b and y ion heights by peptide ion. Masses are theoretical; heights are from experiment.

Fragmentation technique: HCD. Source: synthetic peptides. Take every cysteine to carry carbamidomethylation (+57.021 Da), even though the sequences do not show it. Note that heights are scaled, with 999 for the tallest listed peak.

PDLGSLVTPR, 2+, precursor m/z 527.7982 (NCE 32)
175.119 427 y(1)
213.087 999 b(2)
272.172 118 y(2)
326.171 286 b(3)
373.219 176 y(3)
383.193 55 b(4)
472.288 246 y(4)
583.309 46 b(6)
585.372 217 y(5)
672.404 291 y(6)
729.425 859 y(7)
842.509 544 y(8)
957.536 542 y(9)

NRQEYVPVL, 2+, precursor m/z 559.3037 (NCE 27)
132.102 41 y(1)
231.170 23 y(2)
271.151 4 b(2)
328.223 429 y(3)
346.162 31 b(5)++
395.696 73 b(6)++
427.292 19 y(4)
444.222 161 b(7)++
493.756 16 b(8)++
528.253 35 b(4)
691.316 137 b(5)
790.384 999 b(6)
887.437 6 b(7)
986.505 90 b(8)

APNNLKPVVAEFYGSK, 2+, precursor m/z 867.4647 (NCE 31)
147.113 87 y(1)
169.097 69 b(2)
234.145 127 y(2)
283.140 56 b(3)
291.166 244 y(3)
397.183 340 b(4)
454.230 253 y(4)
510.267 492 b(5)
567.319 99 b(11)++
601.298 187 y(5)
612.835 24 y(11)++
638.362 213 b(6)
640.854 34 b(12)++
726.398 29 y(13)++
730.341 83 y(6)
735.415 12 b(7)
783.420 35 y(14)++
801.378 107 y(7)
831.946 129 y(15)++
834.483 33 b(8)
900.446 85 y(8)
933.552 46 b(9)
999.515 19 y(9)
1004.589 24 b(10)
1096.567 999 y(10)
1133.631 61 b(11)
1224.662 244 y(11)
1280.700 47 b(12)
1337.746 39 y(12)
1443.763 18 b(13)
1451.789 21 y(13)
1565.832 23 y(14)

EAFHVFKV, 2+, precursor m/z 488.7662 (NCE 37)
118.086 504 y(1)
201.087 428 b(2)
246.181 699 y(2)
315.192 322 y(5)++
348.155 39 b(3)
388.726 62 y(6)++
393.250 503 y(3)
430.227 224 b(7)++
485.214 999 b(4)
492.318 210 y(4)
584.283 523 b(5)
629.377 217 y(5)
731.351 131 b(6)
776.445 76 y(6)
847.482 26 y(7)
859.446 105 b(7)

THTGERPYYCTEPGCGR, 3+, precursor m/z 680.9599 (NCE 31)
175.119 55 y(1)
232.140 19 y(2)
239.114 686 b(2)
273.626 27 y(5)++
340.162 64 b(3)
449.193 24 y(4)
546.245 376 y(5)
633.272 24 b(10)++
675.288 284 y(6)
758.327 49 y(12)++
776.336 83 y(7)
822.848 22 y(13)++
851.359 386 y(14)++
901.883 999 y(15)++
936.366 68 y(8)
1099.430 25 y(9)
1105.506 16 b(9)
1359.546 62 y(11)

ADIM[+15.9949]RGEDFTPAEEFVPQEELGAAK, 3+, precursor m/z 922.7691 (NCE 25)
147.113 13 y(1)
187.071 2 b(2)
218.150 24 y(2)
289.187 10 y(3)
300.155 4 b(3)
346.208 47 y(4)
423.222 3 y(8)++
447.191 3 b(4)
452.695 4 b(8)++
459.293 27 y(5)
471.748 420 y(9)++
521.282 45 y(10)++
526.229 7 b(9)++
576.753 30 b(10)++
588.335 27 y(6)
603.292 22 b(5)
625.280 21 b(11)++
660.313 5 b(6)
660.798 36 b(12)++
717.378 35 y(7)
725.319 107 b(13)++
789.356 30 b(7)
789.841 210 b(14)++
807.904 66 y(15)++
845.436 24 y(8)
858.428 9 y(16)++
863.375 92 b(15)++
904.383 64 b(8)
912.909 36 b(16)++
942.489 999 y(9)
1041.557 118 y(10)
1051.451 62 b(9)
1152.499 283 b(10)
1154.507 81 b(20)++
1188.626 68 y(11)
1317.668 30 y(12)
1320.589 24 b(12)
1446.711 14 y(13)
1449.631 15 b(13)
1517.748 8 y(14)
1578.674 22 b(14)
1614.801 17 y(15)
1725.742 10 b(15)
1824.811 25 b(16)

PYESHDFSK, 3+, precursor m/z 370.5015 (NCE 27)
147.113 424 y(1)
234.145 421 y(2)
261.123 247 b(2)
307.632 277 b(5)++
317.153 280 y(5)++
360.669 536 y(6)++
365.146 891 b(6)++
381.213 494 y(3)
390.166 127 b(3)
425.190 383 y(7)++
438.680 141 b(7)++
477.198 102 b(4)
482.196 116 b(8)++
496.240 697 y(4)
506.722 963 y(8)++
633.299 218 y(5)
720.331 999 y(6)
729.284 145 b(6)
849.374 367 y(7)
876.352 10 b(7)